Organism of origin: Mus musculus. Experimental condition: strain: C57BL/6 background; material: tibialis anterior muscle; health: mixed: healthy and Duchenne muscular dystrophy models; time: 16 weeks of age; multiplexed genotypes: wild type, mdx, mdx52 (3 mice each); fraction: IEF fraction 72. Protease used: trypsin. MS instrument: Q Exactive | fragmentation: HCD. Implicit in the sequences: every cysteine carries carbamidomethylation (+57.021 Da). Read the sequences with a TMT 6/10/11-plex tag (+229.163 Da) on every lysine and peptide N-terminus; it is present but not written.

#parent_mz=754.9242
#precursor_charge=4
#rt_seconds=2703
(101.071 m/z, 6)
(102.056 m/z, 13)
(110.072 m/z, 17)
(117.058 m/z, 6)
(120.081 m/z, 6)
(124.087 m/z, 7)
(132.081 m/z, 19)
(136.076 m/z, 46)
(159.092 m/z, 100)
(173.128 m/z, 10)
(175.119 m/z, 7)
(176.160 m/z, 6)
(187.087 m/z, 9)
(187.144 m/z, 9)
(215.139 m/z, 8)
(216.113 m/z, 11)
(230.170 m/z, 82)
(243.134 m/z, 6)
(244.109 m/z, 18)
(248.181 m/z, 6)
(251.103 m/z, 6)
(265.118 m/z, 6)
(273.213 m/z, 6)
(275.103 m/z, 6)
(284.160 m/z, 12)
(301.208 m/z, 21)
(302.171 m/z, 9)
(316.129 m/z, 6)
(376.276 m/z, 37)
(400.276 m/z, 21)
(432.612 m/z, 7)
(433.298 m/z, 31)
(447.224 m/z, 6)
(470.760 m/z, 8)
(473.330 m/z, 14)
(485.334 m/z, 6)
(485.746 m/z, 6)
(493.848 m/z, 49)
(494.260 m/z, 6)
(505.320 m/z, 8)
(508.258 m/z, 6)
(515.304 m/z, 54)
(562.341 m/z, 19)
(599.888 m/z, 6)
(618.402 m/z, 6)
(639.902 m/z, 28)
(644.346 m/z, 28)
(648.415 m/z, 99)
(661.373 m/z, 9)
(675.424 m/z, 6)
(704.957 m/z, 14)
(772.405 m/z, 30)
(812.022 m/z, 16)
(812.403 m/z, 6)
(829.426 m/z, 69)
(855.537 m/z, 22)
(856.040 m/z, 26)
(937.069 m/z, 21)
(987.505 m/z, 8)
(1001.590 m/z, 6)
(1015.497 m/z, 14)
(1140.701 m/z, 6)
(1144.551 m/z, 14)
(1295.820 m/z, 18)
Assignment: AVDEQGWEYSITIPPDRKPK 0.99
Calculated mass: 3015.6638 Da
Error: +1.3 ppm
Bonds covered: 16 of 19
From protein: Dysferlin (Dysf, Q9ESD7)
Protein positions: 1016-1035
Organism: Mus musculus
Order not shown by the fragments: I11-T12, P15-D16, R17-K18
Assigned peaks: 101.07 (imm Q), 102.06 (imm E), 136.08 (imm Y), 159.09 (imm W), 187.14 (IT-CO internal), 215.14 (IT internal), 216.11 (GW-CO internal), 230.17 (cleaved tag), 244.11 (GW internal), 251.10 (YS internal), 273.21 (a1), 284.16 (SIT-H2O internal), 301.21 (b1), 302.17 (SIT internal), 316.13 (WE internal), 376.28 (y1), 400.28 (b2), 432.61 (y7(3+)), 473.33 (y2), 485.33 (y4-NH3(2+)), 493.85 (y4(2+)), 515.30 (b3), 599.89 (y6(2+)), 639.90 (y7-NH3(2+)), 644.35 (b4), 648.42 (y7(2+)), 704.96 (y8(2+)), 772.41 (b5), 812.02 (y10(2+)), 812.40 (b6-NH3), 829.43 (b6), 855.54 (y11(2+)), 856.04 (y11(2+) iso1), 937.07 (y12(2+)), 987.51 (a7), 1001.59 (y13(2+)), 1015.50 (b7), 1144.55 (b8), 1295.82 (y7)